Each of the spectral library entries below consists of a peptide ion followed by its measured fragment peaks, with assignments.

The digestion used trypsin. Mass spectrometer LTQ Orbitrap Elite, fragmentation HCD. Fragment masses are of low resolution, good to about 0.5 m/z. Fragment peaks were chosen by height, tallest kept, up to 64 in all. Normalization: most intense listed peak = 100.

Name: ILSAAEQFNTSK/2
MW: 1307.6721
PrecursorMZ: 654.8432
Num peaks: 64
129.2 8 y1-H2O
147.1 11 y1
159.1 8
173.0 14
175.1 10
197.2 6
199.2 93 a2
200.3 12
201.2 11
227.1 43 b2
228.0 7
230.1 12
234.2 10 y2
244.2 8
296.2 11 b3-H2O
314.3 13 b3
335.2 9 y3
339.1 6
343.2 10
359.4 9
406.3 6
407.3 6
432.3 9 y4-NH3
444.3 27
449.3 19 y4
455.2 6
465.5 6
473.4 6
475.1 8
487.2 8
489.6 8
506.3 10
508.2 6
528.5 9
543.0 7
549.0 13
556.7 6
562.0 7
587.3 8
589.4 9 y11-H2O^2
596.3 24 y5
597.5 7 y5 isotope
598.9 7
600.3 6
601.4 7
606.0 13
619.3 12
627.7 7
633.2 7
636.4 13
637.2 13
646.2 8
707.3 8 y6-NH3
724.4 14 y6
853.4 27 y7
854.5 11 y7 isotope
924.5 33 y8
925.5 14 y8 isotope
995.5 26 y9
996.5 8 y9 isotope
1064.6 10 y10-H2O
1082.6 100 y10
1083.6 49 y10 isotope
1195.7 12 y11
Certainty: 99%